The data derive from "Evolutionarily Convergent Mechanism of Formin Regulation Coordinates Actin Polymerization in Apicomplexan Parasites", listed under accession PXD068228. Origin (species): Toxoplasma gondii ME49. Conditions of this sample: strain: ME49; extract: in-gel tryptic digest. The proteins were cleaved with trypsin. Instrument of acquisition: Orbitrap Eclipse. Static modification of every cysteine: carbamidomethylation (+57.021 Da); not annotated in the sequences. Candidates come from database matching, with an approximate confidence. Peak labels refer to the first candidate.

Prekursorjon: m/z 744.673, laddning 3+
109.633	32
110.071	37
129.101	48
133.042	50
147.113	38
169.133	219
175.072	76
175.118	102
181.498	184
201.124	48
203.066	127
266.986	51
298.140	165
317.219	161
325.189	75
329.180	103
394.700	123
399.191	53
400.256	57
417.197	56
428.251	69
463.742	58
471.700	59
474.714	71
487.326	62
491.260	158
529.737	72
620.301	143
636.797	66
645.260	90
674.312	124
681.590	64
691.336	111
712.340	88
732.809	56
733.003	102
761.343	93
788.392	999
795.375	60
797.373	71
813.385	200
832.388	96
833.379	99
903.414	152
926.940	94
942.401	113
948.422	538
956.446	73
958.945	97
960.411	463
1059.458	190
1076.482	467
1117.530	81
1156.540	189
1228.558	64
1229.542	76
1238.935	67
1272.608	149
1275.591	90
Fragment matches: 110.071 imm. H; 133.042 imm. C(cam); 175.072 a2; 175.118 y1; 201.124 int. SL; 203.066 b2; 298.140 b3-H2O; 325.189 int. PVQ; 394.700 y7++; 399.191 b4-H2O; 417.197 b4; 471.700 b9-H2O++; 474.714 y8++; 491.260 y4; 529.737 y9-H2O++; 620.301 y5; 636.797 y11++; 674.312 y6-NH3; 691.336 y6; 712.340 b7; 788.392 y7; 795.375 b8-H2O; 813.385 b8; 926.940 y17-CH4SO++; 942.401 b9-H2O; 948.422 y8; 958.945 y17++; 960.411 b9; 1059.458 y9-NH3; 1076.482 y9; 1156.540 b11; 1272.608 y11
Putative IDs:
* DSLTASHTM[Oxidation]PVQCPAETNTR | 99%
Mods: oxidation on M9 | Chemical formula: C89H146N28O35S2 | Explained intensity: 69% | Bonds covered: 13 of 19 | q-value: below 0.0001